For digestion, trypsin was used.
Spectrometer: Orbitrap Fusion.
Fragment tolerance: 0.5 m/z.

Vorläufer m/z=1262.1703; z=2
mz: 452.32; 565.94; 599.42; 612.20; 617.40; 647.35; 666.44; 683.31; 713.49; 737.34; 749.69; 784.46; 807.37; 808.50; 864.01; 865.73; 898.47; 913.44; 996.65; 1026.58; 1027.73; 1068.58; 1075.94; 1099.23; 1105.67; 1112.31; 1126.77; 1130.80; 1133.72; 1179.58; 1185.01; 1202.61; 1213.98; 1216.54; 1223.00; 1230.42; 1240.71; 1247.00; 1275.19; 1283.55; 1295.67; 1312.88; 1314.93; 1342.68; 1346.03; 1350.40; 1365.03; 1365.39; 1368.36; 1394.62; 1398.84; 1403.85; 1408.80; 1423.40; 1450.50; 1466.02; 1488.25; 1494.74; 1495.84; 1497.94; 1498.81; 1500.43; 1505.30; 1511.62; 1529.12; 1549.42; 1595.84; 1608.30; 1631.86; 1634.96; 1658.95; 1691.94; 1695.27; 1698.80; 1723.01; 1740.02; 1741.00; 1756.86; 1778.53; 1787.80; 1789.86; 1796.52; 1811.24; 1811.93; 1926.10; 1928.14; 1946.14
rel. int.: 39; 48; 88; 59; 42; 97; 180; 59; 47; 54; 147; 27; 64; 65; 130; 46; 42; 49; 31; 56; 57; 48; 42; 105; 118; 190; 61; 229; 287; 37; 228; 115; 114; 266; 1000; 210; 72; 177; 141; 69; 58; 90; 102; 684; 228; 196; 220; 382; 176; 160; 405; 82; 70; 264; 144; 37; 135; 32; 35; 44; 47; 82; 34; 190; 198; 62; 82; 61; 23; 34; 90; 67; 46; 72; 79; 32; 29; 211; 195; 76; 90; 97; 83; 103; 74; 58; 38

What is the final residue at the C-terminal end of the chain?
Lysine (K).

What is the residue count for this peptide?
Number of residues: 17.

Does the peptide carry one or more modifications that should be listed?
Yes. Present: a TMTpro tag on the N-terminus and a TMTpro tag on K17.

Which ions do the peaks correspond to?
| m/z | ion |
|---|---|
| 452.32 | b1 |
| 599.42 | b2 |
| 666.44 | y4 |
| 713.49 | b3 |
| 737.34 | y5 |
| 749.69 | y11++ |
| 784.46 | b4 |
| 865.73 | y6 |
| 898.47 | b5 |
| 1026.58 | b6 |
| 1240.71 | y9 |
| 1283.55 | b8 |
| 1398.84 | b9 |
| 1494.74 | b10-NH3 |
| 1495.84 | b10-NH3 isotope |
| 1497.94 | y11 |
| 1498.81 | y11 isotope |
| 1511.62 | b10 |
| 1658.95 | b11 |
| 1723.01 | y13-NH3 |
| 1740.02 | y13 |
| 1741.00 | y13 isotope |
| 1928.14 | b14-NH3 |

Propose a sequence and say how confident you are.
[TMTpro]-FFNANQWADIFQASGAK[TMTpro], 0.99

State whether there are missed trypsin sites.
No site was missed.